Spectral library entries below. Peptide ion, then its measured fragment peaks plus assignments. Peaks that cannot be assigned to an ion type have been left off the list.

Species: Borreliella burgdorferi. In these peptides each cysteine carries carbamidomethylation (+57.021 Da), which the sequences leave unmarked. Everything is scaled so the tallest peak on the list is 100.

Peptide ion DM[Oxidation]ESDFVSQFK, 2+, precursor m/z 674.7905
1086.513[93] y9
1068.502[26] y9-H2O
957.471[91] y8
939.460[8] y8-H2O
870.438[46] y7
776.314[10] b7-CH4SO
755.411[47] y6
741.242[5] b6
677.244[8] b6-CH4SO
642.793[15] p-CH4SO++
608.342[37] y5
594.174[8] b5
576.163[6] b5-H2O
530.175[5] b5-CH4SO
509.274[100] y4
492.247[7] y4-NH3
479.180[7] internal ESDF
479.145[6] b4
449.205[11] internal SDFV
422.241[13] y3
405.215[16] y3-NH3
404.231[11] y3-H2O
392.114[23] b3
374.103[8] b3-H2O
363.168[6] internal SQF
362.173[6] internal DFV
350.136[11] internal SDF
332.110[5] internal ESD
328.115[22] b3-CH4SO
294.182[46] y2
277.086[8] internal M[Oxidation]E
276.171[6] y2-H2O
263.103[6] internal DF
263.070[74] b2
245.060[6] b2-H2O
216.098[16] internal SQ
199.072[42] b2-CH4SO
147.113[21] y1
130.087[11] y1-NH3
129.103[19] y1-H2O
120.081[26] F immonium
Est. probability: 0.99

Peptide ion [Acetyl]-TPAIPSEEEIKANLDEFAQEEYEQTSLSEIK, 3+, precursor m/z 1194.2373
1801.854[7] y15
1654.782[13] y14
1583.747[16] y13
1579.243[100] y27++ 13C
1578.741[37] y27++
1570.240[16] y27-NH3++
1566.719[6] y13-NH3
1455.687[15] y12
1326.646[16] y11
1197.600[24] y10
1034.539[14] y9
905.496[14] y8
888.472[5] y8-NH3
777.437[14] y7
685.307[11] internal PSEEEI
676.387[16] y6
589.357[6] y5
572.221[14] internal PSEEE
476.273[19] y4
443.178[5] internal PSEE
371.229[4] y3-H2O
282.182[23] internal PAI
260.197[8] y2
147.113[7] y1
136.076[5] Y immonium
129.102[16] y1-H2O
120.081[9] F immonium
Est. probability: 0.95

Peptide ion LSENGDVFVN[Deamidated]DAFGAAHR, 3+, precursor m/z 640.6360
1205.572[56] y11
1058.504[64] y10
959.435[91] y9
844.402[37] y8
729.381[36] y7
658.344[58] y6
511.275[69] y5
302.099[15] internal N[Deamidated]DA
287.099[17] internal NGD
201.123[29] b2
183.113[25] b2-H2O
175.119[25] y1
173.129[23] a2
120.081[100] F immonium
110.071[17] H immonium
Est. probability: 0.99

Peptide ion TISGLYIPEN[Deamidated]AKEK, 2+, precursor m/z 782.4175
1349.694[24] y12
1262.662[7] y11
1205.641[4] y10
1092.558[21] y9
1074.547[2] y9-H2O
929.494[21] y8
911.485[3] y8-H2O
816.411[100] y7
798.400[10] y7-H2O
719.357[3] y6
670.306[5] internal PEN[Deamidated]AKE
635.340[4] b6
617.330[10] b6-H2O
607.344[3] a6
590.315[22] y5
572.306[4] y5-H2O
541.261[8] internal PEN[Deamidated]AK
475.288[26] y4
472.277[3] b5
454.267[10] b5-H2O
444.282[5] a5
444.209[2] internal EN[Deamidated]AK
421.209[10] internal SGLY
413.168[5] internal PEN[Deamidated]A
404.251[7] y3
359.193[8] b4
342.130[2] internal PEN[Deamidated]
341.183[14] b4-H2O
334.177[3] internal GLY
302.172[3] b3
276.156[3] y2
258.145[13] y2-H2O
227.103[2] internal PE
215.139[15] b2
187.144[53] a2
147.113[2] y1
136.076[6] Y immonium
129.102[11] y1-H2O
Est. probability: 0.99